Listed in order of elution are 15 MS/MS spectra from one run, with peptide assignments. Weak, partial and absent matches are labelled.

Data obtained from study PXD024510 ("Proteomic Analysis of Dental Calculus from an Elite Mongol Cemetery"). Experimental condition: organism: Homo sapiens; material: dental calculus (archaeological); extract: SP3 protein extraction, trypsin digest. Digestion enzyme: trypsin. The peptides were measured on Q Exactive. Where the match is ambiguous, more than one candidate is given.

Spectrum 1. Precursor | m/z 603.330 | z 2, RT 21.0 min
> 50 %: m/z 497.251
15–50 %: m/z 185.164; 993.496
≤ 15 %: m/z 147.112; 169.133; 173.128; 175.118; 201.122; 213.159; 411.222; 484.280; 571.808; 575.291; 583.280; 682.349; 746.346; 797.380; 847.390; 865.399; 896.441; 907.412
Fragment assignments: y1+ 147.112, a2+ 185.164, b2+ 213.159, y3+ 411.222, y8++ 497.251, int. PVDRD 583.280, y5+ 682.349, int. PVDRDY 746.346, y6+ 797.380, y7+ 896.441, y8+ 993.496
Proposed peptide: LVPVDRDYTK - 0.95

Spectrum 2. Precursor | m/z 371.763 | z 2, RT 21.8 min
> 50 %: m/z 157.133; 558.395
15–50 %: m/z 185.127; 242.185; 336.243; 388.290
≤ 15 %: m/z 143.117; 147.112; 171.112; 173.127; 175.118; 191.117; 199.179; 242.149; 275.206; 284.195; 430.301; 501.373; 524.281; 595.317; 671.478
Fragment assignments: int. LG-CO 143.117, y1+ 147.112, a2+ 157.133, int. LG 171.112, b2+ 185.127, b3+ 242.149, int. LK 242.185, y2+ 275.206, int. LGI 284.195, y6++ 336.243, y3+ 388.290, y4+ 501.373, y5+ 558.395, y6+ 671.478
Proposed peptide: ALGILKK - 0.95

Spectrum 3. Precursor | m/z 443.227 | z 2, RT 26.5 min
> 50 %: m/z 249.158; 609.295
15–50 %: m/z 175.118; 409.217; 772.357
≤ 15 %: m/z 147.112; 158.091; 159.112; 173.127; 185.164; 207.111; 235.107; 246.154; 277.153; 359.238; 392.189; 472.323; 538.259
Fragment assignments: no assignments
Proposed peptide: unknown

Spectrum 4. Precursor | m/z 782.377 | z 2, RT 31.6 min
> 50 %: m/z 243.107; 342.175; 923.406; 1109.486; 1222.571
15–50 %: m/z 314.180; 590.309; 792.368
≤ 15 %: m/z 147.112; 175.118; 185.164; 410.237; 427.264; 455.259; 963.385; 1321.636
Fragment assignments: y1+ 147.112, b3+ 243.107, a4+ 314.180, b4+ 342.175, a5+ 427.264, b5+ 455.259, y5+ 590.309, y7+ 792.368, y8+ 923.406, y9+ 1109.486, y10+ 1222.571, y11+ 1321.636
Proposed peptide: GGQVIWMSDKDAEK - 0.99

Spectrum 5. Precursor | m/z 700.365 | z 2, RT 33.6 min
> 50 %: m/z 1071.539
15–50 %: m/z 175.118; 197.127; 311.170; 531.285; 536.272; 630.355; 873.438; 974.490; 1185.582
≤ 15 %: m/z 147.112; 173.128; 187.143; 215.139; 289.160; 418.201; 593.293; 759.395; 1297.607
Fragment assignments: y1+ 175.118, a2+ 187.143, b2-H2O+ 197.127, b2+ 215.139, y2+ 289.160, b3-H2O+ 311.170, y3+ 418.201, y4+ 531.285, y9++ 536.272, y10++ 593.293, y5+ 630.355, y6+ 759.395, y7+ 873.438, y8+ 974.490, y9+ 1071.539, y10+ 1185.582
Proposed peptide: LTNPTNEVLENR - 0.99

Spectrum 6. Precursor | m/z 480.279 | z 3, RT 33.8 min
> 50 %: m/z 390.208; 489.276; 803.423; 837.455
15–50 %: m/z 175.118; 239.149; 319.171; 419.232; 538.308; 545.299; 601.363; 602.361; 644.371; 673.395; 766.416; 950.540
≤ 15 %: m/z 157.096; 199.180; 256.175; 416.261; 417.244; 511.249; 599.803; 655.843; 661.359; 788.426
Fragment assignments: no assignments
Proposed peptide: not identified

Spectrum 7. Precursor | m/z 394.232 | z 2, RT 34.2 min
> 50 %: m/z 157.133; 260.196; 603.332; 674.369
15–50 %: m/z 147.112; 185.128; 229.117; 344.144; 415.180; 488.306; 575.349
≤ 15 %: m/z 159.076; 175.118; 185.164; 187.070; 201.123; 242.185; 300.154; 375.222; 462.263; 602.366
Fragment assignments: y1+ 147.112, a2+ 157.133, int. AD-CO 159.076, b2+ 185.128, int. AD 187.070, int. DL-CO 201.123, int. DL 229.117, y2-H2O+ 242.185, y2+ 260.196, b3+ 300.154, int. DLD 344.144, y3+ 375.222, int. ADLD 415.180, y4+ 488.306, y5+ 603.332, y6+ 674.369
Proposed peptide: LADLDLK - 0.95

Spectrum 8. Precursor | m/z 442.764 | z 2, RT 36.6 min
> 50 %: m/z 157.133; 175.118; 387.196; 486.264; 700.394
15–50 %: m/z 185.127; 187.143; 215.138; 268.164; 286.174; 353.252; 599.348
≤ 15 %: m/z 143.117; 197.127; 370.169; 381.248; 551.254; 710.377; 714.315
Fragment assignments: a2+ 157.133, y1+ 175.118, b2+ 185.127, int. LT-CO 187.143, int. VP 197.127, int. LT 215.138, b3-H2O+ 268.164, b3+ 286.174, y3-NH3+ 370.169, b4-H2O+ 381.248, y3+ 387.196, y4+ 486.264, y5+ 599.348, y6+ 700.394
Proposed peptide: ALTLVPDR - 0.95

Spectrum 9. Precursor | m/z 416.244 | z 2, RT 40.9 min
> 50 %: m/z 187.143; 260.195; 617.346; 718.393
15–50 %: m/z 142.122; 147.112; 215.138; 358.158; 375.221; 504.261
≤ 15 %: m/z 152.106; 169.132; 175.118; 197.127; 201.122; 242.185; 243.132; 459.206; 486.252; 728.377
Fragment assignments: y1+ 147.112, a2+ 187.143, b2-H2O+ 197.127, b2+ 215.138, y2-H2O+ 242.185, int. LE 243.132, y2+ 260.195, int. LED 358.158, y3+ 375.221, int. TLED 459.206, y4-H2O+ 486.252, y4+ 504.261, y5+ 617.346, y6+ 718.393
Proposed peptide: LTLEDLK - 0.75; LTIEDLK - 0.20

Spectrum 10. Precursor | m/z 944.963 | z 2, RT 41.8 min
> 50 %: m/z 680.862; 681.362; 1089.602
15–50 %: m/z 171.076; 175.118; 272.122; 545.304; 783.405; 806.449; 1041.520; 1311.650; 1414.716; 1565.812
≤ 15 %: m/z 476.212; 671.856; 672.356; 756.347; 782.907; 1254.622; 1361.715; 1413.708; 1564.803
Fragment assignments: no assignments
Proposed peptide: no peptide assigned

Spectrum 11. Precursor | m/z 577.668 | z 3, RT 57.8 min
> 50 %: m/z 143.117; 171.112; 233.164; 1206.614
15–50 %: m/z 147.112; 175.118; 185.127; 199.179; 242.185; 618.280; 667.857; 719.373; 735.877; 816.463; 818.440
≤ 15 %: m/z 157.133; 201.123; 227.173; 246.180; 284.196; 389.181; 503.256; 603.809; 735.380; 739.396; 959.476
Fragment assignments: a2+ 143.117, y1+ 147.112, int. AL-CO 157.133, b2+ 171.112, int. AL 185.127, int. LL-CO 199.179, int. LL 227.173, int. LK 242.185, y2+ 246.180, b3+ 284.196, int. PYQ 389.181, y10++ 603.809, y11++ 667.857, y6+ 719.373, y14++ 816.463, y7+ 818.440, y10+ 1206.614
Proposed peptide: VALLKPYQVNMDLVK - 0.99

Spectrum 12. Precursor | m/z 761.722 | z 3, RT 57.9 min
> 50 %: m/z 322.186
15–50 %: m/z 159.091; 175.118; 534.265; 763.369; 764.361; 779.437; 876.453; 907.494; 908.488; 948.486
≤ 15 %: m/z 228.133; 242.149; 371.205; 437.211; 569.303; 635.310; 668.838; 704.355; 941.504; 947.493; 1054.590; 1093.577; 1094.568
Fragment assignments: no assignments
Proposed peptide: unassigned
Part of the spectrum fits: VDRPTPLQWNQAIQTPDFR (3+), giving y1+ 175.118, y2+ 322.186, b3+ 371.205, y3+ 437.211, y4+ 534.265, b5+ 569.303, y5+ 635.310, y6+ 763.369, b7+ 779.437, y7+ 876.453, b8+ 907.494, y8+ 947.493, b9+ 1093.577

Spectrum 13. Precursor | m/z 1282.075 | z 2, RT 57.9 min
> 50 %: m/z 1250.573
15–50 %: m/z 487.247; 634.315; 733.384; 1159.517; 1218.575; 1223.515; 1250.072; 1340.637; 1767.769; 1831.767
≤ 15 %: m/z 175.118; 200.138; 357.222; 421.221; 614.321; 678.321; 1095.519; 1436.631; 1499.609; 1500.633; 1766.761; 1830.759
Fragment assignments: y1+ 175.118, y3-CH4SO+ 357.222, y3+ 421.221, b5+ 487.247, y6-CH4SO+ 614.321, b6+ 634.315, y6+ 678.321, b7+ 733.384, y10-CH4SO+ 1159.517, y10+ 1223.515, precursor-CH4SO++ 1250.072, b12+ 1340.637, y12+ 1499.609, y15-CH4SO+ 1766.761, y15-CH4SO+ isotope 1767.769, y15+ 1830.759
Proposed peptide: TAAKDFVTTEFEPM(+15.99)WDAADVM(+15.99)R - 0.90

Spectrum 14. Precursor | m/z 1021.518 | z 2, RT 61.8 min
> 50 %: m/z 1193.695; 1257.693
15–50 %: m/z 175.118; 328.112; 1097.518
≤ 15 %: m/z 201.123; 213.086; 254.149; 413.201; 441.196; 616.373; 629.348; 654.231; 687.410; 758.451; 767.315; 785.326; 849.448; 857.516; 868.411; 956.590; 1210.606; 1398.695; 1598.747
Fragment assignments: no assignments
Proposed peptide: unassigned

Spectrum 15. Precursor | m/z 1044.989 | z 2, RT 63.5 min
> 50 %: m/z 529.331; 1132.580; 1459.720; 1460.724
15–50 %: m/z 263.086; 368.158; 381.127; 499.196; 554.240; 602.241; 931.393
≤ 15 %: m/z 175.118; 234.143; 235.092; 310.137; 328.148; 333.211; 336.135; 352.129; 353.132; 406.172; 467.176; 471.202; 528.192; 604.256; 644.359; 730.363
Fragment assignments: y2+ 234.143, a2+ 235.092, b2+ 263.086, int. PTE-H2O 310.137, int. PTE 328.148, y3+ 333.211, int. MFG 336.135, int. FGY 368.158, b4+ 467.176, int. MFGY 499.196, y5+ 529.331, int. PYEVD 604.256, y6+ 644.359, y13++ 730.363, y10+ 1132.580, y13+ 1459.720, y13+ isotope 1460.724
Proposed peptide: MMFGYPTEPYEVDPVVSK - 0.90